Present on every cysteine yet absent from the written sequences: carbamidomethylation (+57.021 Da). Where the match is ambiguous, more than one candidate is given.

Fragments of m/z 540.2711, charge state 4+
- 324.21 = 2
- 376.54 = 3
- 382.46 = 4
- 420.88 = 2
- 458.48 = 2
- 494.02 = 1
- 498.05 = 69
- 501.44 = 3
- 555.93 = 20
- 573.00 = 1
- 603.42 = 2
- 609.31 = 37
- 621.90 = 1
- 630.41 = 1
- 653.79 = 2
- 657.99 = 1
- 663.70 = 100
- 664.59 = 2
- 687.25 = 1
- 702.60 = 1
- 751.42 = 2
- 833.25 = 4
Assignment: GLYCYELDEKAVRPGYPK [0.90]
Mods: only the fixed ones
Molecular formula: C98H148N24O29S
Monoisotopic mass: 2157.0565 Da
Mass error: -0.5 ppm
Cleavages seen: 6 of 17
Protein match: Vitronectin (VTN, Q3ZBS7)
Location: 173-190
Species: Bos taurus
Measured neutral mass: 2157.055 Da
Peak annotations:
382.46	y10³⁺
458.48	y12³⁺
501.44	y13³⁺
555.93	y14³⁺
609.31	y15³⁺
663.70	y16³⁺
833.25	y14²⁺

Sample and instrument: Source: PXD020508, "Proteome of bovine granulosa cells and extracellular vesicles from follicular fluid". The specimen is from Bos taurus. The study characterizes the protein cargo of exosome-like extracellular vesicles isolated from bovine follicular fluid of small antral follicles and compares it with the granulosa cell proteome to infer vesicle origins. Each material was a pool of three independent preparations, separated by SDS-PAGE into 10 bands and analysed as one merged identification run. Peptides were produced with trypsin as the protease. The instrument used was LTQ Orbitrap Velos. Low-resolution MS/MS; allow 0.5 m/z on fragment masses.